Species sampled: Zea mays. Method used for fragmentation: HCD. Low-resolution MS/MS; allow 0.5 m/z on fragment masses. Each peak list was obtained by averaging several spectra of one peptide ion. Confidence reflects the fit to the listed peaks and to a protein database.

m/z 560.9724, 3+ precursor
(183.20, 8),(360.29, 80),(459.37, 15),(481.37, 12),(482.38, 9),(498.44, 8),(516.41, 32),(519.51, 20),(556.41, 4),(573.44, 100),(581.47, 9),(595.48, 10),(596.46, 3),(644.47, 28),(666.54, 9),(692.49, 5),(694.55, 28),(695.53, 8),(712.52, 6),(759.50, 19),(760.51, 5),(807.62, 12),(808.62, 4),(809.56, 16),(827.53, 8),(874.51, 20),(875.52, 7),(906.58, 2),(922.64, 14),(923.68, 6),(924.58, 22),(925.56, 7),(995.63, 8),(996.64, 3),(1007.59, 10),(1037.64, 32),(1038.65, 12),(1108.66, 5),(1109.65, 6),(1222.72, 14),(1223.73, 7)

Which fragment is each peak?
360.29: y4
459.37: y5 +V
516.41: y6 +G
573.44: y7 +G
644.47: y8 +A
759.50: y9 +D
874.51: y10 +D
595.48: b5
694.55: b6 +V
807.62: b7 +L
922.64: b8 +D
1037.64: b9 +D
519.51: b9^2
1108.66: b10 +A
1222.72: b12 +GG
498.44: y6-H2O
556.41: y7-NH3
183.20: a2
666.54: a6
596.46: b5 isotope
695.53: b6 isotope
760.51: y9 isotope
808.62: b7 isotope
875.52: y10 isotope
923.68: b8 isotope
1038.65: b9 isotope
1223.73: b12 isotope

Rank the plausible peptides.
LPLRDVLDDAGGVGGAR
Chance of being right: 99%

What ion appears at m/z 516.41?
At m/z 516.41: y6, corresponding to the last 6 residues (GVGGAR), charge 1+.

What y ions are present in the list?
y4, y5, y6, y7, y8, y9 and y10.